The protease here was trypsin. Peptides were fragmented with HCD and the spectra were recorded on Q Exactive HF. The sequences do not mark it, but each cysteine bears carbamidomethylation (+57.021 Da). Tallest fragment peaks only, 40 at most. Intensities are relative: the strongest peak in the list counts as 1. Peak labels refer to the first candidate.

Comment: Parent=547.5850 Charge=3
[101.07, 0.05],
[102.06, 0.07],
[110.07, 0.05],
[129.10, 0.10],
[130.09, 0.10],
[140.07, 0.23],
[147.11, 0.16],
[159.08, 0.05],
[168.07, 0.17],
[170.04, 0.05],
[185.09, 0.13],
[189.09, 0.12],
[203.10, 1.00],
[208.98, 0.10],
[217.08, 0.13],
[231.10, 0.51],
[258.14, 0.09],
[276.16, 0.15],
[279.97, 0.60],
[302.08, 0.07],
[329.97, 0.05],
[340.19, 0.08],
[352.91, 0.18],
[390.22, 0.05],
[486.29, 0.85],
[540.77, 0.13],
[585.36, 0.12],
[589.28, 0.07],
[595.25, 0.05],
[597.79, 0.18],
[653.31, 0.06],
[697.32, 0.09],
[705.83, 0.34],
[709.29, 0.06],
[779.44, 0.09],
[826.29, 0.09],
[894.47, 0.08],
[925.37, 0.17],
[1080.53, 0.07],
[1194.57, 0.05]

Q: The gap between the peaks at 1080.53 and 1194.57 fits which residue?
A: A difference of 114.04 is observed; it matches asparagine (N), residue mass 114.04.

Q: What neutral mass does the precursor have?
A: From (m/z − 1.00728) × 3 we get 1639.733 Da.

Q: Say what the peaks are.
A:
- y1, 147.11
- y2, 276.16
- y4, 486.29
- y5, 585.36
- y7, 779.44
- y7 2+, 390.22
- y8, 894.47
- y10, 1080.53
- y10 2+, 540.77
- y11, 1194.57
- y11 2+, 597.79
- y13 2+, 705.83
- b2, 231.10
- y1-H2O, 129.10
- y1-NH3, 130.09
- y2-H2O, 258.14
- y11-NH3 2+, 589.28
- y12-H2O 2+, 653.31
- y13-NH3 2+, 697.32
- a2, 203.10
- internal ES-CO, 189.09
- internal ES, 217.08
- internal PLE, 340.19
- E immonium, 102.06
- H immonium, 110.07

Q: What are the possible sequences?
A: TESENGEDGHVPLEK
Confidence in the match: 0.99
Also possible: none

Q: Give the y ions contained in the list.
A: y1, y2, y4, y5, y7, y8, y10, y11 and y13.

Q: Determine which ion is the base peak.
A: What appears at m/z 203.10 is a2, namely the first 2 residues (TE), charge 1+, minus CO.

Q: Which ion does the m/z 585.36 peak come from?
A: The peak at m/z 585.36 belongs to y5, i.e. the last 5 residues (VPLEK), charge 1+.

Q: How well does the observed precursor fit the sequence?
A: Theoretical m/z = 547.5848, thus error = +0.4 ppm.